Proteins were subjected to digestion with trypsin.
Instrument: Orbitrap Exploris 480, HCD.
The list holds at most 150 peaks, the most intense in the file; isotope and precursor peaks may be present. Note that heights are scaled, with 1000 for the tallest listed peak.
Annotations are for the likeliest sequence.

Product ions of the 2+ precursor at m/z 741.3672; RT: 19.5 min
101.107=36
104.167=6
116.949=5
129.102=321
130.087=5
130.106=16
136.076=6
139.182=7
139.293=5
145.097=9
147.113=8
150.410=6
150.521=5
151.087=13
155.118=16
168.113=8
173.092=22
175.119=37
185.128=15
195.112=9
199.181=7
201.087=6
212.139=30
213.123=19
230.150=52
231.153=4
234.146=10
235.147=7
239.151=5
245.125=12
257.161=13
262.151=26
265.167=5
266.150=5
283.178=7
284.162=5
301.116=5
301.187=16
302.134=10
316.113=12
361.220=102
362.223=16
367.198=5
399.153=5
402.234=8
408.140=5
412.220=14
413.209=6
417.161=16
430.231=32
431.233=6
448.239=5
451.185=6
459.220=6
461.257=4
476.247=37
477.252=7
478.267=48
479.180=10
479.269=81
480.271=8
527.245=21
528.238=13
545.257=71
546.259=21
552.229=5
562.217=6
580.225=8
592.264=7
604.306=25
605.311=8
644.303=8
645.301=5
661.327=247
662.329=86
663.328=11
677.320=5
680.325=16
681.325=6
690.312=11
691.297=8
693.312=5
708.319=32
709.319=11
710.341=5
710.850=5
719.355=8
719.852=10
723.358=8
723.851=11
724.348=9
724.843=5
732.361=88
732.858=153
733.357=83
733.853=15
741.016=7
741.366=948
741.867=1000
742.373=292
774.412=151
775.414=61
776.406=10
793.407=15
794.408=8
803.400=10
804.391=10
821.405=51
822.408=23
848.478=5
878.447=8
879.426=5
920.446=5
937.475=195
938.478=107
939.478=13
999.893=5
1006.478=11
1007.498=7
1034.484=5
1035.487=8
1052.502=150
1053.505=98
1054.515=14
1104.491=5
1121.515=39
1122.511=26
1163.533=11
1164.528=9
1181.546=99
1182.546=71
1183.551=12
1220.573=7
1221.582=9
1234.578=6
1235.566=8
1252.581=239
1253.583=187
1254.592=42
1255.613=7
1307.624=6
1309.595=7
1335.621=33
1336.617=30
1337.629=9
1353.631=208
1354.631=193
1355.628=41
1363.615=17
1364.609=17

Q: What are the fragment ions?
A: p++ isotope 741.87 | p++ 741.37 | p++ 2nd isotope 742.37 | y6 661.33 | y11 1252.58 | y12 1353.63 | y8 937.48 | y12 isotope 1354.63 | y11 isotope 1253.58 | p-NH3++ 732.86 | y7 774.41 | y9 1052.50 | y8 isotope 938.48 | y3 361.22 | y10 1181.55 | y9 isotope 1053.51 | p-H2O++ 732.36 | y6 isotope 662.33 | p-NH3++ isotope 733.36 | b5 545.26 | y10 isotope 1182.55 | y7 isotope 775.41 | b2 230.15 | b7 821.41 | y11 2nd isotope 1254.59 | y12 2nd isotope 1355.63 | b10 1121.52 | y1 175.12 | y4 476.25 | a1 101.11 | y12-H2O 1335.62 | b4 430.23 | b6 708.32 | y12-H2O isotope 1336.62 | b2-H2O 212.14 | b10 isotope 1122.51 | y2 262.15 | y5 604.31 | b7 isotope 822.41 | internal-TA 173.09 | b5-H2O 527.25 | b5 isotope 546.26 | b2-NH3 213.12 | b3 301.19 | a6 680.33 | y3 isotope 362.22 | internal-TAED 417.16 | p-NH3++ 2nd isotope 733.85 | a7 793.41 | b4-H2O 412.22 | y9 2nd isotope 1054.52 | y8 2nd isotope 939.48 | y2-NH3 245.13 | internal-AED 316.11 | y10 2nd isotope 1183.55 | b9 1006.48 | y10-H2O 1163.53 | y6 2nd isotope 663.33 | b6 isotope 709.32 | b6-H2O 690.31 | internal-TAE 302.13 | b7-H2O 803.40 | internal-AEDY 479.18 | internal-TA-CO 145.10 | y12-H2O 2nd isotope 1337.63 | y10-H2O isotope 1164.53 | b11 isotope 1221.58 | y6-NH3 644.30 | a7 isotope 794.41 | a4 402.23 | y5 isotope 605.31 | b6-NH3 691.30 | y11-NH3 1235.57 | b3-H2O 283.18 | y4 isotope 477.25 | b11 1220.57 | b4 isotope 431.23 | Y immonium 136.08 | y11-H2O 1234.58 | b12 1307.62 | y4-NH3 459.22 | internal-AE 201.09 | a6 isotope 681.33 | y8-NH3 920.45 | b3-NH3 284.16 | y6-NH3 isotope 645.30 | y9-H2O 1034.48 | b10-NH3 1104.49 | y12++ 677.32 | internal-EDY 408.14 | internal-GQD 301.12 | b2 isotope 231.15

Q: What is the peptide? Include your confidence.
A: KTAEDYLGQDVSR
P(correct): 99%

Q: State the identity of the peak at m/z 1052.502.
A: m/z 1052.502 = y9; the last 9 residues (DYLGQDVSR), charge 1+.

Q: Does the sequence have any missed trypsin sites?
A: 1 found, after K1.

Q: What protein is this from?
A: Chaperone protein DnaK (dnaK, F0RAD4, Cellulophaga lytica), residues 123 to 135.

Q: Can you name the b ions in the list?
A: b2, b3, b4, b5, b6, b7, b9, b10, b11 and b12.